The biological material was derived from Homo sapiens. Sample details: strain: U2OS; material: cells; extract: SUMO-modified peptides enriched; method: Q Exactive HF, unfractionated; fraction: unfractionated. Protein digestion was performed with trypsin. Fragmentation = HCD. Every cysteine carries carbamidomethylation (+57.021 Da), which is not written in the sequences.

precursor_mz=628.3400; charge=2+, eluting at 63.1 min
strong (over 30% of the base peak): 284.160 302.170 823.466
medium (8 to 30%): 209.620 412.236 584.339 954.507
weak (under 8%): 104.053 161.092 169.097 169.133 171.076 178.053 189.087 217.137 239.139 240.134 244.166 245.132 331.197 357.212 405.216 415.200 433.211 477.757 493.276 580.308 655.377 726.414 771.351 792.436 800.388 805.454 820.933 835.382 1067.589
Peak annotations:
244.17	y(2)
331.20	y(3)
584.34	y(6)
655.38	y(7)
726.41	y(8)
823.47	y(9)
412.24	y(9)(2+)
954.51	y(10)
477.76	y(10)(2+)
1067.59	y(11)
189.09	b(2)
302.17	b(3)
433.21	b(4)
805.45	y(9)-H2O
171.08	b(2)-H2O
284.16	b(3)-H2O
415.20	b(4)-H2O
161.09	a(2)
405.22	a(4)
169.10	PA internal
217.14	LM-CO internal
240.13	PAA internal
245.13	LM internal
493.28	PAAPGV internal
104.05	imm M
First choice: STLMPAAPGVSPK
Est. probability: 99%
Protein: Nuclear factor of activated T-cells, cytoplasmic 1 (NFATC1, O95644)
Species: Homo sapiens
Measured neutral mass: 1254.665 Da